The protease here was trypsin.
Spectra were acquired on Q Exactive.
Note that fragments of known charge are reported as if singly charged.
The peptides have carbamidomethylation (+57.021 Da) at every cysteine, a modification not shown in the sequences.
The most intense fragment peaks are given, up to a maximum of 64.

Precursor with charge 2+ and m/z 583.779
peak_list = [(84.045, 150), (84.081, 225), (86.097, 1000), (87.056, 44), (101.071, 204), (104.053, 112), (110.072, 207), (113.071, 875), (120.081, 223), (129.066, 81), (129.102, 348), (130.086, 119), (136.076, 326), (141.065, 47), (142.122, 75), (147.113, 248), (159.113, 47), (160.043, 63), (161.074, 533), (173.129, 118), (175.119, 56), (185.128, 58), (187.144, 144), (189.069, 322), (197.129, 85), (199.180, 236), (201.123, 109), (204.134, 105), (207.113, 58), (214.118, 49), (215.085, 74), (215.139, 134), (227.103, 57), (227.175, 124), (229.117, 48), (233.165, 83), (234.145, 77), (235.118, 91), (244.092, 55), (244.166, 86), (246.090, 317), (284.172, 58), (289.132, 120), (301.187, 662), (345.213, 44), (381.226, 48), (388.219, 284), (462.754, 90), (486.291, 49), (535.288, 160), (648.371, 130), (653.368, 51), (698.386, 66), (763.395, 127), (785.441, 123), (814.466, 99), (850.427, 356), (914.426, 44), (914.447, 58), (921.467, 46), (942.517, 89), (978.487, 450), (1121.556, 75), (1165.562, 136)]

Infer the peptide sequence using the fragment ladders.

Precursor m/z 583.779 at 2+ works out to 1165.543 Da neutral mass.

For the y series, read from the C-terminus and start from water plus a proton (19.018):
y1 147.113: +128.095 = K
y2 204.134: +57.021 = G
y3 301.187: +97.053 = P
y4 388.219: +87.032 = S
y5 535.288: +147.069 = F
y6 648.371: +113.083 = L/I
y7 763.395: +115.024 = D
y8 850.427: +87.032 = S
y9 921.467: +71.040 = A
y10 978.487: +57.020 = G
Between the last y ion and the whole peptide (MH+): 188.06 = possibly G + M, or S + T

In the b series, reading runs from the N-terminus and begins at a proton (1.007):
b2 189.069: +188.062 = possibly G + M, or S + T
b3 246.090: +57.021 = G

Result: <gap 188.062>GASDLFSPGK, incomplete where a mass is shown. L is written for L/I.

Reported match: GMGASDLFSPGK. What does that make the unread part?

GM weighs 188.062, for the gap of 188.062.
The peptide's calculated mass is 1165.544 Da.

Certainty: 99%
What each peak is: imm(L/I) 86.097, y3 301.187, a2 161.074, y10 978.487, y8 850.427, y1-H2O 129.102, b2 189.069, b3 246.090, y4 388.219, y1 147.113, imm(K-NH3) 84.081, imm(F) 120.081, internal GA-CO 101.071, y5 535.288, y6 648.371, y7 763.395, y1-NH3 130.086, imm(M) 104.053, internal DL-CO 201.123, y2 204.134, internal GA 129.066, internal DL 229.117, y9 921.467